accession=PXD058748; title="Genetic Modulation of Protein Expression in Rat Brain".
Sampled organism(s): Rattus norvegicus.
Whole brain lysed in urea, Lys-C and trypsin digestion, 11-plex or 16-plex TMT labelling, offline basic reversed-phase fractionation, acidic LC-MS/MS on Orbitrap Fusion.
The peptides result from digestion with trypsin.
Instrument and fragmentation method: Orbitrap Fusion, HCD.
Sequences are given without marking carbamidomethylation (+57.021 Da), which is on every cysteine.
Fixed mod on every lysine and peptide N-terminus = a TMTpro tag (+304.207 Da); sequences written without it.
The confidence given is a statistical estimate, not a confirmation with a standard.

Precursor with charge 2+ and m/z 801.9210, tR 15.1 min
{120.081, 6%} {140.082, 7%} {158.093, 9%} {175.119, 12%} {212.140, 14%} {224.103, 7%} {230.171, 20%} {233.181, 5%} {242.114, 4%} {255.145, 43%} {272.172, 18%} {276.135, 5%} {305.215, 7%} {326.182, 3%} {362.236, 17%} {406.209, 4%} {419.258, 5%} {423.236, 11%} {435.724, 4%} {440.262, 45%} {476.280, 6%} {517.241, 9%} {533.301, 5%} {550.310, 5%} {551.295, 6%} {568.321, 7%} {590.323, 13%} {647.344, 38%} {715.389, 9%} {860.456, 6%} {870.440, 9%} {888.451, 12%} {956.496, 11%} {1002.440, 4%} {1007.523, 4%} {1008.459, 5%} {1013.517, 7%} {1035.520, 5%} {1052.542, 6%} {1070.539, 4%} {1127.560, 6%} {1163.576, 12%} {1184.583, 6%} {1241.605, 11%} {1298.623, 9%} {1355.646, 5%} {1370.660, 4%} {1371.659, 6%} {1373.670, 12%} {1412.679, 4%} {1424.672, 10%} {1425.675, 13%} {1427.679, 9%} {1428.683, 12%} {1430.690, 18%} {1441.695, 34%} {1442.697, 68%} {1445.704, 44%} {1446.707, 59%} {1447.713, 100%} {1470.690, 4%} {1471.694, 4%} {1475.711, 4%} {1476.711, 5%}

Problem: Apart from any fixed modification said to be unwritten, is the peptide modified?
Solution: No.

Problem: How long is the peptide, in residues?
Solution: Length: 15 residues.

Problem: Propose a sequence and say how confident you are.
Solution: GGGGGGPGSFQPAPR, probability 99%

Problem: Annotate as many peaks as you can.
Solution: 175.12 (y1); 272.17 (y2); 440.26 (y4); 568.32 (y5); 715.39 (y6); 956.50 (y9); 1013.52 (y10); 1070.54 (y11); 1127.56 (y12); 1184.58 (y13); 1241.61 (y14); 362.24 (b1); 419.26 (b2); 476.28 (b3); 533.30 (b4); 590.32 (b5); 647.34 (b6); 888.45 (b9); 1035.52 (b10); 1163.58 (b11); 158.09 (y1-NH3); 255.15 (y2-NH3); 326.18 (y3-NH3); 423.24 (y4-NH3); 551.30 (y5-NH3); 870.44 (b9-H2O); 860.46 (a9); 1007.52 (a10); 224.10 (internal-PGS-H2O); 242.11 (internal-PGS); 517.24 (internal-PGSFQ); 120.08 (immonium F); 305.22 (whole tag)